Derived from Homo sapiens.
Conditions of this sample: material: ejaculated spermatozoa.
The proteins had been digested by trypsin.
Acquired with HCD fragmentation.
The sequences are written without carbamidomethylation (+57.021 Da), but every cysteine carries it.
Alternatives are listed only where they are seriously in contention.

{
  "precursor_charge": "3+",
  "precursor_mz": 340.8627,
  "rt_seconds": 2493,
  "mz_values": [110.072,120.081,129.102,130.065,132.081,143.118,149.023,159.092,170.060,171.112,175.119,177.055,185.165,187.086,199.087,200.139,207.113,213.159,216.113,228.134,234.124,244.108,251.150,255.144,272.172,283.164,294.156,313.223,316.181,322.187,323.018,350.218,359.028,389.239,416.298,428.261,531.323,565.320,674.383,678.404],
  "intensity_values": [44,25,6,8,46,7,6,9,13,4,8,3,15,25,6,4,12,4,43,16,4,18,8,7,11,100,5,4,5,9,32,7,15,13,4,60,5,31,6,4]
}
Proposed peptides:
* GWVLHGVPR 0.99
Modifications: none
Molecular formula: C48H73N15O10
Calculated monoisotopic mass: 1019.5665 Da
Precursor error: -0.2 ppm
Matched intensity: 59%
Protein match: Adenylate kinase 8 (AK8, Q96MA6)
Residues: 349-357
Protein's organism: Homo sapiens
Observed mass: 1019.566 Da
Order not shown by the fragments: G1-W2, G6-V7
Assigned peaks:
imm H	110.072
imm W	159.092
y1+	175.119
internal VL-CO	185.165
internal VL	213.159
a2+	216.113
b2+	244.108
internal LH	251.150
y2-NH3+	255.144
y2+	272.172
y5++	283.164
internal HGV	294.156
internal VLH	350.218
y7++	389.239
y4+	428.261
y5+	565.320
y6+	678.404